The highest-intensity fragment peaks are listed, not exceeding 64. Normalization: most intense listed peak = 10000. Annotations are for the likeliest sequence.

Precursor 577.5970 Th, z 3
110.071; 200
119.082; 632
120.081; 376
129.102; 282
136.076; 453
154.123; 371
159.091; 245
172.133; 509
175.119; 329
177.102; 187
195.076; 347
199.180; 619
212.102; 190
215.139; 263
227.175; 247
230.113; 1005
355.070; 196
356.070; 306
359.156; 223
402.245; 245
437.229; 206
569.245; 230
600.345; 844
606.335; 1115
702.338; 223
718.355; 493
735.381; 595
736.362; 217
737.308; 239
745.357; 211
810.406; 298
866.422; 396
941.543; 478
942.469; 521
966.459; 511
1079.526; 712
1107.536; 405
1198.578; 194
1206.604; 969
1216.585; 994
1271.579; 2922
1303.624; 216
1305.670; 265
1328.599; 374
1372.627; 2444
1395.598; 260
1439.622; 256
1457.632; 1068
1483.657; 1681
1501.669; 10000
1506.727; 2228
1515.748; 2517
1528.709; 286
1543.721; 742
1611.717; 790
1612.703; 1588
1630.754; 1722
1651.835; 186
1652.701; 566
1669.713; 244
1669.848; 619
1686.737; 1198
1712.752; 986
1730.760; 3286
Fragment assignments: nothing assigned
Best match: unknown

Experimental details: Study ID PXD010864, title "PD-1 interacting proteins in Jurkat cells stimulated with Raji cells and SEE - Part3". The sample under study is from Homo sapiens. The sample: strain: Jurkat T cells with Raji B cells; material: cell lysate; extract: Strep-Tactin affinity purification of PD-1 complexes. Proteins were cut into peptides with trypsin. Instrument = Orbitrap Fusion Lumos. Peaks come from MaxQuant's processed lists, in which most multiply charged fragments are given as 1+.